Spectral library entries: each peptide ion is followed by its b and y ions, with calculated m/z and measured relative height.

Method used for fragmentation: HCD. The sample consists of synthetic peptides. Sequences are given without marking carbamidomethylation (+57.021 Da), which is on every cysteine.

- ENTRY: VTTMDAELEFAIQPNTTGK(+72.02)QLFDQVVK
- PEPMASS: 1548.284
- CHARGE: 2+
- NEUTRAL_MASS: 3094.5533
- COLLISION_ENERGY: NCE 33
# mz	INTENSITY	ion
147.11	0.06	y1
246.18	0.07	y2
302.17	0.05	b3
433.21	0.05	b4
473.31	0.11	y4
548.24	0.12	b5
588.34	0.16	y5
619.28	0.06	b6
735.40	0.24	y6
748.32	0.18	b7
848.49	0.18	y7
861.40	0.13	b8
976.55	0.16	y8
990.44	0.18	b9
1137.51	0.13	b10
1208.55	0.11	b11
1233.68	0.20	y10
1334.73	0.10	y11
1435.78	0.08	y12
1646.87	1.00	y14
1774.93	0.10	y15
1888.02	0.07	y16
//

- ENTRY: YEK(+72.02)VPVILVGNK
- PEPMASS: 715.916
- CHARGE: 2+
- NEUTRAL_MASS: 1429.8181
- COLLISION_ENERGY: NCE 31
# mz	INTENSITY	ion
147.11	0.21	y1
261.16	0.06	y2
293.11	0.17	b2
318.18	0.15	y3
417.25	0.12	y4
420.27	0.04	y8++
469.81	0.01	y9++
493.23	0.87	b3
530.33	0.17	y5
557.33	0.03	b9++
592.30	0.06	b4
643.41	0.06	y6
742.48	0.03	y7
839.53	1.00	y8
938.60	0.20	y9
1014.59	0.01	b8
1138.72	0.07	y10
1267.76	0.01	y11
//

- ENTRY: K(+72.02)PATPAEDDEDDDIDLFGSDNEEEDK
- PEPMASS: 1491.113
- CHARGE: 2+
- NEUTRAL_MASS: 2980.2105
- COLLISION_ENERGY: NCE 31
# mz	INTENSITY	ion
147.11	0.52	y1
262.14	0.29	y2
298.18	0.62	b2
369.21	0.88	b3
391.18	0.31	y3
470.26	1.00	b4
520.22	0.21	y4
638.35	0.07	b6
649.27	0.21	y5
763.31	0.98	y6
767.39	0.10	b7
878.34	0.30	y7
882.42	0.04	b8
965.37	0.28	y8
997.45	0.03	b9
1022.39	0.64	y9
1126.49	0.23	b10
1169.46	0.92	y10
1241.52	0.03	b11
1256.49	0.25	y22++
1282.54	0.41	y11
1307.01	0.14	y23++
1342.53	0.04	y24++
1391.05	0.46	y25++
1397.57	0.43	y12
1471.57	0.27	b13
1510.65	0.08	y13
1584.65	0.10	b14
1625.68	0.06	y14
1699.68	0.08	b15
1740.71	0.07	y15
1812.77	0.05	b16
1984.78	0.07	y17
//